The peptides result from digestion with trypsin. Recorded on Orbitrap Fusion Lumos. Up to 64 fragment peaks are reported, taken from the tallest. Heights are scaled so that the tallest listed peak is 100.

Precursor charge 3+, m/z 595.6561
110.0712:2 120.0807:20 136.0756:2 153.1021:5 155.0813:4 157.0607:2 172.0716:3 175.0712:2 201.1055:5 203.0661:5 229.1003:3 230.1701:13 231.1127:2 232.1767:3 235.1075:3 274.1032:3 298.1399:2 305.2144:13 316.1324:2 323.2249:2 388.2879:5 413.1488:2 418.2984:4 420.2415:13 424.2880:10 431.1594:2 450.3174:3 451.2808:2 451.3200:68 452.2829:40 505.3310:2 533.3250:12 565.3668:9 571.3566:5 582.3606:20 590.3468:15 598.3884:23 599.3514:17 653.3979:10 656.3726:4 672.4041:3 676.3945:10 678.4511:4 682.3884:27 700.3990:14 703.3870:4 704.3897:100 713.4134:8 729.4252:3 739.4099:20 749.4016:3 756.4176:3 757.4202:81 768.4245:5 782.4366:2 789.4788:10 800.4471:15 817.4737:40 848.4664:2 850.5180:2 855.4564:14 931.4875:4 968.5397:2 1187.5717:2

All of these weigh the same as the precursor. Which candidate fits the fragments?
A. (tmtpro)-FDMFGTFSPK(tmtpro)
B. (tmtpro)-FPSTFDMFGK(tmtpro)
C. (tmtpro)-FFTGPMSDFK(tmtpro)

C

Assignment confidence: near certain, 99%
Identified fragments: 120.0807 = immonium F, 155.0813 = int. GP, 175.0712 = int. SD-CO, 201.1055 = int. PM-CO, 203.0661 = int. SD, 229.1003 = int. PM, 305.2144 = whole tag, 316.1324 = int. PMS, 424.2880 = a1, 431.1594 = int. PMSD, 451.3200 = y1, 452.2829 = b1, 571.3566 = a2, 598.3884 = y2, 599.3514 = b2, 672.4041 = a3, 682.3884 = b3-H2O, 700.3990 = b3, 713.4134 = y3, 729.4252 = a4, 739.4099 = b4-H2O, 757.4202 = b4, 782.4366 = y4-H2O, 800.4471 = y4, 931.4875 = y5, 1187.5717 = b8